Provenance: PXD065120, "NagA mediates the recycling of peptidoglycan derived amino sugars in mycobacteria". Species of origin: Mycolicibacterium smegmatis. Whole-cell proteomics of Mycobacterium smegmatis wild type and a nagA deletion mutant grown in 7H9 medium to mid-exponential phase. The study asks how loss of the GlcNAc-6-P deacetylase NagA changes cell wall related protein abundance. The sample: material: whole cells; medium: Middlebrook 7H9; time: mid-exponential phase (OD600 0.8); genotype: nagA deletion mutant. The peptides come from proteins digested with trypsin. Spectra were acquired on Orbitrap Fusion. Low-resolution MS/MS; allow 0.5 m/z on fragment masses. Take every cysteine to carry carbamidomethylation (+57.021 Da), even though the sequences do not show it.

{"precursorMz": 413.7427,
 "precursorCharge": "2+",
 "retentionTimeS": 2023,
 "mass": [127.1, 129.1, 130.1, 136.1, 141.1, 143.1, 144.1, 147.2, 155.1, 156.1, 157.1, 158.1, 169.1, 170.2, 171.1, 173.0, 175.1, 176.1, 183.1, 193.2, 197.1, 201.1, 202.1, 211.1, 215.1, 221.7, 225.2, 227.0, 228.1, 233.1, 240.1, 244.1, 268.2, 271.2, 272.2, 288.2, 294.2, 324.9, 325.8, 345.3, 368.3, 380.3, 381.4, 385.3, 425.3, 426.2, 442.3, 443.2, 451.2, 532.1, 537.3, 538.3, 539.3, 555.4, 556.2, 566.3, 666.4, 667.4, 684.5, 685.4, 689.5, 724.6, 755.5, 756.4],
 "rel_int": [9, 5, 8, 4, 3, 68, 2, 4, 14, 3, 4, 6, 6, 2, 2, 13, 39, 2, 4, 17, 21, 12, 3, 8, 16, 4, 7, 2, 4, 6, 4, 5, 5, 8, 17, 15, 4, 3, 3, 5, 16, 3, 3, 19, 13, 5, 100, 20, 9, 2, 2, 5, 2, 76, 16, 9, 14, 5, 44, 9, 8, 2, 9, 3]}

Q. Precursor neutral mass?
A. A neutral mass of 825.471 Da follows from (m/z − 1.00728) × 2.

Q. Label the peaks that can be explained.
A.
143.1  b2
175.1  y1
244.1  a3
271.2  y2-NH3
272.2  b3
288.2  y2
368.3  y3-NH3
385.3  y3
425.3  y4-NH3
426.2  y4-NH3 isotope
442.3  y4
443.2  y4 isotope
555.4  y5
556.2  y5 isotope
666.4  y6-H2O
684.5  y6
685.4  y6 isotope
755.5  y7
756.4  y7 isotope

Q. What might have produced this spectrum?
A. AAELGPLR [firm, 99%]

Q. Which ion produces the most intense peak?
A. The ion observed at m/z 442.3 is y4. It represents the last 4 residues (GPLR), charge 1+.

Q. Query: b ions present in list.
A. b2 and b3.

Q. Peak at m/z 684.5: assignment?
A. m/z 684.5 corresponds to y6, i.e. the last 6 residues (ELGPLR), charge 1+.